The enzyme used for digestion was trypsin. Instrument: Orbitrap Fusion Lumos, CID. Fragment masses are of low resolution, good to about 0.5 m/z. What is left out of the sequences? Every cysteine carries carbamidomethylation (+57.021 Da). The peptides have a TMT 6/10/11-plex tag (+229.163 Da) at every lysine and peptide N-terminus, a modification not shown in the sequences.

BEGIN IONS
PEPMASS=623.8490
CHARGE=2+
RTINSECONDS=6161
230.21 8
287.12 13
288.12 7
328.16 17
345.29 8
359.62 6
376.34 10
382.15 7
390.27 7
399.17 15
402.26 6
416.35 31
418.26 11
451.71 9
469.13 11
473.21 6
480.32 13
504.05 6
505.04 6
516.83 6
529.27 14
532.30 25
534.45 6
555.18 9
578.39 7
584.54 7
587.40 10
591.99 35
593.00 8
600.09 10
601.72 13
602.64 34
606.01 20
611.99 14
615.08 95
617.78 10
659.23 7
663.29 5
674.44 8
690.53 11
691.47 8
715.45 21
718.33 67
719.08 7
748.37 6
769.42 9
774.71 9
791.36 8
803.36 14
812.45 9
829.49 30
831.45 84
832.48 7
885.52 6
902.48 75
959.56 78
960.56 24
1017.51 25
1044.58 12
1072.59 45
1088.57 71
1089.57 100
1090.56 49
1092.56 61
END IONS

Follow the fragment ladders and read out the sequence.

The neutral mass calculated from the precursor m/z 623.8490 and charge 2+ is 1245.683 Da.

From the C-terminus, the y series, with water plus one proton (19.018) as its origin:
y? 345.29: +326.27 = a mass that would fit Y + Y
y? 416.35: +71.06 = A
y? 529.27: +112.92 = L/I
y? 715.45: +186.18 = W
y? 829.49: +114.04 = N
y? 960.56: +131.07 = M
Spacing between the final y ion and MH+: 286.13 = G with the terminal +229.16

Here is the b series, read from the N-terminus and starting from a proton (1.007):
b1 287.12: +286.11 = G with the terminal +229.16
b2 418.26: +131.14 = M
b3 532.30: +114.04 = N
b4 718.33: +186.03 = W
b5 831.45: +113.12 = L/I
b6 902.48: +71.03 = A
b7 959.56: +57.08 = G
b8 1072.59: +113.03 = L/I
Step from the last b ion to MH+ less water: 156.09 = R

The spectrum matches GMNWLAGLR, whose calculated mass is 1245.686 Da. These steps cannot tell L from I.

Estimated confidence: near certain, 99%
Peak annotations:
  287.12 b1
  328.16 y3-NH3
  345.29 y3
  390.27 a2
  399.17 y4-NH3
  416.35 y4
  418.26 b2
  529.27 y5
  532.30 b3
  615.08 precursor-H2O(2+)
  715.45 y6
  718.33 b4
  812.45 y7-NH3
  829.49 y7
  831.45 b5
  832.48 b5+i
  885.52 b6-NH3
  902.48 b6
  959.56 b7
  960.56 y8
  1044.58 a8
  1072.59 b8